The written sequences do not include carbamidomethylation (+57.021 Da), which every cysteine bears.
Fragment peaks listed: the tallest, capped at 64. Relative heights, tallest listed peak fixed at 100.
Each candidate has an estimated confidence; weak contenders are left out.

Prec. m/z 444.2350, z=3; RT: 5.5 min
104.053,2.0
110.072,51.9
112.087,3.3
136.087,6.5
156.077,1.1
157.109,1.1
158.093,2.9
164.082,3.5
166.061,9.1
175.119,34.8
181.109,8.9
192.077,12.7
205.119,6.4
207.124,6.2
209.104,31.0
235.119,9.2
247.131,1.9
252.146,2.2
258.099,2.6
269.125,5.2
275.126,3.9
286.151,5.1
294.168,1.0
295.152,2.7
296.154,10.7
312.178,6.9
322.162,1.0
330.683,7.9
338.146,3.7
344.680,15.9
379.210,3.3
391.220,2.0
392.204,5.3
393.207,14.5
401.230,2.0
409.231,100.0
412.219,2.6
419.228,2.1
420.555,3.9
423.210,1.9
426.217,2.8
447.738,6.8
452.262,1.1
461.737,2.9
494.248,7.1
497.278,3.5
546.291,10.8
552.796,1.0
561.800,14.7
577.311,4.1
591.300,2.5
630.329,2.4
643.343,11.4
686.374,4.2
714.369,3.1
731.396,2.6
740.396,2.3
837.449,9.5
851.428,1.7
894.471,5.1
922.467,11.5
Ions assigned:
- 110.072: immonium H
- 112.087: immonium R-NH3
- 157.109: y1-H2O
- 158.093: y1-NH3
- 175.119: y1
- 181.109: a2
- 205.119: y3^2+
- 207.124: int. PH-CO
- 209.104: b2
- 235.119: int. PH
- 286.151: int. ER
- 294.168: y2-H2O
- 295.152: y2-NH3
- 296.154: b5^2+
- 312.178: y2
- 338.146: b3
- 344.680: b6^2+
- 391.220: y3-H2O
- 392.204: y3-NH3
- 393.207: b7^2+
- 409.231: y3
- 419.228: y7^2+
- 420.555: y10^3+
- 423.210: int. HER
- 461.737: b8^2+
- 494.248: b4
- 497.278: y8^2+
- 546.291: y4
- 552.796: y9-H2O^2+
- 561.800: y9^2+
- 591.300: b5
- 630.329: y10^2+
- 643.343: y5
- 740.396: y6
- 837.449: y7
- 894.471: a8
- 922.467: b8
Putative peptide: AHERPPPHPHR (confident)
Mods: none
Molecular formula: C58H87N23O14
Species: Homo sapiens
Precursor neutral mass: 1329.683 Da
Stretches of unproven order: none

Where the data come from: Taxonomy: Homo sapiens. Recorded for this sample: strain: U2OS; material: cells; method: Q Exactive HF; fraction: F1. Proteolytic enzyme: trypsin. Peptides were fragmented with HCD.